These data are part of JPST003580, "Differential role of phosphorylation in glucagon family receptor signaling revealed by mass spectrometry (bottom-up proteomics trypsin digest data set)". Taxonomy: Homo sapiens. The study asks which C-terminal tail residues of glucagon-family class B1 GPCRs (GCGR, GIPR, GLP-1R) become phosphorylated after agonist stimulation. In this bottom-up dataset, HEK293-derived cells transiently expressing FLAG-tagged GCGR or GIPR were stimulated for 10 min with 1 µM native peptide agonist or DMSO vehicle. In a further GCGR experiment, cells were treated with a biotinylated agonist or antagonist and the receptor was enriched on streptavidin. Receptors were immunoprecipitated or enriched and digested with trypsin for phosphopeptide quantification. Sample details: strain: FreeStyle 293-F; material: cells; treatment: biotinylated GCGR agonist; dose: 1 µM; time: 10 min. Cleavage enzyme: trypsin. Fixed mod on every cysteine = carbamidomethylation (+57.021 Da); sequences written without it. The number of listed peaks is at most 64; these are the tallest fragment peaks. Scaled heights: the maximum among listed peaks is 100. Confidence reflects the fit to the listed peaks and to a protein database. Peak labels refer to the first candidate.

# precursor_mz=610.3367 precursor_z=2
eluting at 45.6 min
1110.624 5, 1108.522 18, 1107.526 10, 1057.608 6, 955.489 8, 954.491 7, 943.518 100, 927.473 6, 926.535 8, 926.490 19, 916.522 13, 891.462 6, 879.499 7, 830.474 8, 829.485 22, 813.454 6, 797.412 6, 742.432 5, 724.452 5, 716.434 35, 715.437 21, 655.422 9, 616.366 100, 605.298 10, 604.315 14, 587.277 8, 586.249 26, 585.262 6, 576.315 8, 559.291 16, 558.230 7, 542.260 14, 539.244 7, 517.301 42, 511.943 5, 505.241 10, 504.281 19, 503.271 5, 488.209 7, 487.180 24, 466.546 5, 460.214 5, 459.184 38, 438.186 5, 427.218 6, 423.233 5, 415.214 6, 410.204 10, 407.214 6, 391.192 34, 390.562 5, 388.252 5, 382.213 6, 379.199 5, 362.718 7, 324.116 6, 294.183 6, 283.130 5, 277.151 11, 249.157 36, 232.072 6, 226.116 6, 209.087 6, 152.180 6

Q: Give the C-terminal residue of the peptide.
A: That is lysine (K).

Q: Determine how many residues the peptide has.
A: The peptide is 10 residues long.

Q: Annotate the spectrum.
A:
ion	m/z
a2	249.157
b2	277.151
y3	388.252
b3	391.192
b4-NH3	488.209
b4	505.241
y4	517.301
a5	576.315
b5-NH3	587.277
b5	604.315
y5	616.366
y6	715.437
y7	829.485
y8-NH3	926.490
y8	943.518

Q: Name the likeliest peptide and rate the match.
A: YLNNVVEQLK, 0.99

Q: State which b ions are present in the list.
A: b2, b3, b4 and b5.

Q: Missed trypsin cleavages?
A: Missed sites: 0.

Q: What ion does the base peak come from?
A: Assignment for m/z 943.518: y8, i.e. the last 8 residues (NNVVEQLK), charge 1+.